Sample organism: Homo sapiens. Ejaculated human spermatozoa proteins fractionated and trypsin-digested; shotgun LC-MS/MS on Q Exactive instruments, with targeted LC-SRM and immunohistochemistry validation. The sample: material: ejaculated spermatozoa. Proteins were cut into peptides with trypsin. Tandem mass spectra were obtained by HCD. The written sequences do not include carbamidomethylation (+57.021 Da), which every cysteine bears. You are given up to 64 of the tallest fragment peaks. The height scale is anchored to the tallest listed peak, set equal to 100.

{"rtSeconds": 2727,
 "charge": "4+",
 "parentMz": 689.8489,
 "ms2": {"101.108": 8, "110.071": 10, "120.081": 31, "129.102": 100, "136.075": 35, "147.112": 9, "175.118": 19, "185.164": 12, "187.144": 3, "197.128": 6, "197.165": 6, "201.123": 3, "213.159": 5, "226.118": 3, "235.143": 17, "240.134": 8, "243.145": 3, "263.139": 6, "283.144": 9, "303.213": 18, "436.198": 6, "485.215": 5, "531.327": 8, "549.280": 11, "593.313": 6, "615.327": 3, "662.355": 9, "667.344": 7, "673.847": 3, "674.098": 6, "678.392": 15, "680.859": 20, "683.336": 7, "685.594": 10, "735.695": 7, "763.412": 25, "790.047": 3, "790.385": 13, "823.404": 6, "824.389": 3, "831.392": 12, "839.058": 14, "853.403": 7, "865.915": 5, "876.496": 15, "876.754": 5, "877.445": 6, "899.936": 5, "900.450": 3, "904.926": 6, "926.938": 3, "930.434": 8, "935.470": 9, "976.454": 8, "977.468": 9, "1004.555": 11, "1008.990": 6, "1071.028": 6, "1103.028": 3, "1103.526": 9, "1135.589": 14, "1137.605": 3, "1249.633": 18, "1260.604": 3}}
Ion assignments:
101.108: a1
120.081: imm F
136.075: imm Y
175.118: y1
303.213: y2
531.327: y4
673.847: precursor-CH4SO^4
674.098: precursor-CH4SO^4 M+1
678.392: y5
685.594: precursor-NH3^4
735.695: y19^3
790.047: y20^3
839.058: y21^3
876.754: y22^3
899.936: y15^2
926.938: y16-NH3^2
935.470: y16^2
1008.990: y17^2
1071.028: y19-CH4SO^2
1103.028: y19^2
Suggested sequence: KLFYSTFATDDRKEGM(ox)TAFVEKR (near certain, 99%)
Organism: Homo sapiens
Observed mass: 2755.366 Da
Order not fixed by the main ion series: S5-T6, T9-A18, V20-E21